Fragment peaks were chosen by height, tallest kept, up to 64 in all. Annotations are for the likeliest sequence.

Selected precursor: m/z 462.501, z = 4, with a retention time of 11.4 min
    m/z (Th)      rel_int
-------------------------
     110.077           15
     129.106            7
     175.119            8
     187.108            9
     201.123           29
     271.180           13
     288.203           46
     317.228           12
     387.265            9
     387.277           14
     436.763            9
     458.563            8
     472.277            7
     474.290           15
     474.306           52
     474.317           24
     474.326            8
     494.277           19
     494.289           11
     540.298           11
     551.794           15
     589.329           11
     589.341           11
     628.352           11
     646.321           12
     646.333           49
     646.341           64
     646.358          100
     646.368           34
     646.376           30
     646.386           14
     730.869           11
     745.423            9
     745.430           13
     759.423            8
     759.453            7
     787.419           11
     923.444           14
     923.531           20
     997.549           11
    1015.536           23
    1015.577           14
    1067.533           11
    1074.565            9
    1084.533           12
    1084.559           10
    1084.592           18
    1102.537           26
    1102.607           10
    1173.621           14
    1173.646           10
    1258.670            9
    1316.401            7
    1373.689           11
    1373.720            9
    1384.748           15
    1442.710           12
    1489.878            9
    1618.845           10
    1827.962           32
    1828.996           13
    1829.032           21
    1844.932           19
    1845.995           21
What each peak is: 175.119: y1 +R | 288.203: y2 +L | 387.277: y3 +V | 474.306: y4 +S | 589.329: y5 +D | 646.358: y6 +G | 745.423: y7 +V | 1618.845: y14 | 540.298: y14(3+) | 1015.536: b8 | 1102.537: b9 +S | 551.794: b9(2+) | 1258.670: b11 +VG | 1373.689: b12 +D | 458.563: b12(3+) | 730.869: b13(2+) +S | 271.180: y2-NH3 | 628.352: y6-H2O | 997.549: b8-H2O | 1084.559: b9-H2O | 1442.710: b13-H2O | 201.123: a2 | 1074.565: a9 | 187.108: internal SV
Peptide call: DLKTRTYHSVGDSVLR [confident]
Chemical formula: C79H131N25O26; Calculated mass: 1845.9697 Da; Bonds covered: 9 of 15; Stretches of unproven order: D1-L2, K3-H8

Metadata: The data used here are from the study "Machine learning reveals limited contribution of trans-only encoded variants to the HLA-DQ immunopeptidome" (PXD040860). The biological material was derived from Homo sapiens. Sample conditions: run type: fraction series; strain: IHW09063; material: HLA-homozygous B lymphoblastoid cells; medium: RPMI with 15% fetal bovine serum and sodium pyruvate; extract: HLA-DQ-bound peptides (SPVL3 antibody affinity eluate); fraction: RP-HPLC fraction 18. No protease was added before measurement. MS used: TripleTOF 5600.